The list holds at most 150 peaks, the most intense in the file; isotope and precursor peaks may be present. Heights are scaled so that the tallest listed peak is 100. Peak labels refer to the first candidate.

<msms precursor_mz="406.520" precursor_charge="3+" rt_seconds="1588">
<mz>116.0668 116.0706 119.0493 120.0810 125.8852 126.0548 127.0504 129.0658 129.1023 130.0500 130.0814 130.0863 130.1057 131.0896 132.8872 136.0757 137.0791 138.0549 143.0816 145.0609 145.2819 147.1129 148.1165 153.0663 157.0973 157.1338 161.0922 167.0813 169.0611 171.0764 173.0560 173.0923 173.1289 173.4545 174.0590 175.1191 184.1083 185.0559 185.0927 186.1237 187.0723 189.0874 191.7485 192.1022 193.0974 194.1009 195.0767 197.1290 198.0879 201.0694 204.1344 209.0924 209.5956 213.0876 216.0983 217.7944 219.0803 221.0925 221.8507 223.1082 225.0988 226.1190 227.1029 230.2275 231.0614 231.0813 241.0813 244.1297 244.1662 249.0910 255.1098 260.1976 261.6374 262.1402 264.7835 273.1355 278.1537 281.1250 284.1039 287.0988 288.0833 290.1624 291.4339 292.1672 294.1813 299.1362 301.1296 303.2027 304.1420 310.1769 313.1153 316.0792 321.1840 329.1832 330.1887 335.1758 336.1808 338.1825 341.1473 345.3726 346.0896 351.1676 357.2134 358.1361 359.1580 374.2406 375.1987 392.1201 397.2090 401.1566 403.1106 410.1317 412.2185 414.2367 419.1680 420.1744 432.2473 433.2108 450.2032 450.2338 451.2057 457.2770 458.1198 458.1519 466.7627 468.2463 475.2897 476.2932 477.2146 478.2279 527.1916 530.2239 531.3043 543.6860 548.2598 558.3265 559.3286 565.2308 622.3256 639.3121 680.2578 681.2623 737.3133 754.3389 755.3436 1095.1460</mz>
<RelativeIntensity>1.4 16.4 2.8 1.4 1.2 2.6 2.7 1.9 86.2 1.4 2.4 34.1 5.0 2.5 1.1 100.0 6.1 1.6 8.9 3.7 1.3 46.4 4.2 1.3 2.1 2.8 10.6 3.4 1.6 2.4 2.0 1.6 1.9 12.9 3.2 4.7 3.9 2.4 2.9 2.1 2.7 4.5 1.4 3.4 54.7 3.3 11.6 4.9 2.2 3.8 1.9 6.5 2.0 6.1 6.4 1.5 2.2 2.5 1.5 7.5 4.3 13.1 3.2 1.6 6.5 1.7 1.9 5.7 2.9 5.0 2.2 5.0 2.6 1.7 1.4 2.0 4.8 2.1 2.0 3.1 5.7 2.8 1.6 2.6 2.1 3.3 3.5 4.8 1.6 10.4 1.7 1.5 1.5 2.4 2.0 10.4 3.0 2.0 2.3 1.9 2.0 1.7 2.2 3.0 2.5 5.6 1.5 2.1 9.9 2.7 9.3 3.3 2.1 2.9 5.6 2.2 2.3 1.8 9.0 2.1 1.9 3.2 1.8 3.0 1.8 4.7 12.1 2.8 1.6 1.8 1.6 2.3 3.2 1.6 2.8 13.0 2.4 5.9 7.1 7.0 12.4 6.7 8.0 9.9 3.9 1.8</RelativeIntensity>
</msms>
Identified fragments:
129.1023: y1-H2O
130.0863: y1-NH3
131.0896: y1-NH3 isotope
136.0757: imm Y
137.0791: imm Y isotope
147.1129: y1
148.1165: y1 isotope
193.0974: a2
194.1009: a2 isotope
221.0925: b2
287.0988: int. DGN
292.1672: y2-H2O
310.1769: y2
358.1361: int. DGNA
359.1580: int. DKD
397.2090: y3
433.2108: y8-NH3++
450.2338: y4-H2O
468.2463: y4
639.3121: y6
737.3133: y7-NH3
754.3389: y7
755.3436: y7 isotope
Candidate: GYDKDGNASYK (99%)
PTMs: none
Molecular formula: C52H76N14O20
Theoretical neutral mass: 1216.5360 Da
Share of listed intensity explained: 47%
Cleavages seen: 7 of 10
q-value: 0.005
Source protein: Polysaccharide chain length determinant N-terminal domain-containing protein (HMPREF0397_1961, D5RFH6)
Protein positions: 166-176
Neutral mass: 1216.538 Da
Stretches of unproven order: G1-Y2, D3-K4, G6-N7

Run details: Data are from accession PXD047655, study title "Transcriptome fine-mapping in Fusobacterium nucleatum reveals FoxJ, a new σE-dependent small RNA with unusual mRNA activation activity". Derived from Fusobacterium nucleatum subsp. nucleatum ATCC 23726. Recorded for this sample: strain: ATCC 23726; material: cells; genome: NZ_CP028109.1. Proteins were subjected to digestion with trypsin. Fragment spectra were generated by HCD and measured on Orbitrap Fusion.